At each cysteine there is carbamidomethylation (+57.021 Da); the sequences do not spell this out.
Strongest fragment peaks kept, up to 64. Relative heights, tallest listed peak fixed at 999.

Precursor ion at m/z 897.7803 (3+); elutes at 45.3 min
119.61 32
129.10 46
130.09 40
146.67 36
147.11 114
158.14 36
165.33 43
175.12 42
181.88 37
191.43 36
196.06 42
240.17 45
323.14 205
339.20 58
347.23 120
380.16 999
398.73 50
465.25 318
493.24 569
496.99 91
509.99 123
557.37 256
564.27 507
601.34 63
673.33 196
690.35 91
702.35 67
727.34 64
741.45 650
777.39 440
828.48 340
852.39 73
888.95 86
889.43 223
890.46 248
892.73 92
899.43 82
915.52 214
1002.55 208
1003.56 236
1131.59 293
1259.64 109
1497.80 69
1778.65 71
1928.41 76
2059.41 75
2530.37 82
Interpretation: QNPGLAYGNPYSGIQESSSPSPLSIK
Reliability: 0.90
Close rivals: none in contention
PTMs: none | Theoretical neutral mass: 2690.3188 Da | Mass error: +0.1 ppm | Bonds covered: 10 of 25 | Species: Homo sapiens | Measured neutral mass: 2690.319 Da | Residues whose order the peaks leave open: Q1-N9, P10-I14, P20-S21, P22-L23, S24-I25
Matched peaks: 129.10: y1-H2O, 130.09: y1-NH3, 147.11: y1, 323.14: b3-NH3, 339.20: int PGLA, 347.23: y3, 380.16: b4-NH3, 493.24: b5-NH3, 557.37: y5, 564.27: b6-NH3, 727.34: b7-NH3, 741.45: y7, 828.48: y8, 888.95: y17^2, 915.52: y9, 1002.55: y10, 1131.59: y11, 1259.64: y12

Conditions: organism=Homo sapiens. Digested with trypsin. Fragmentation = HCD.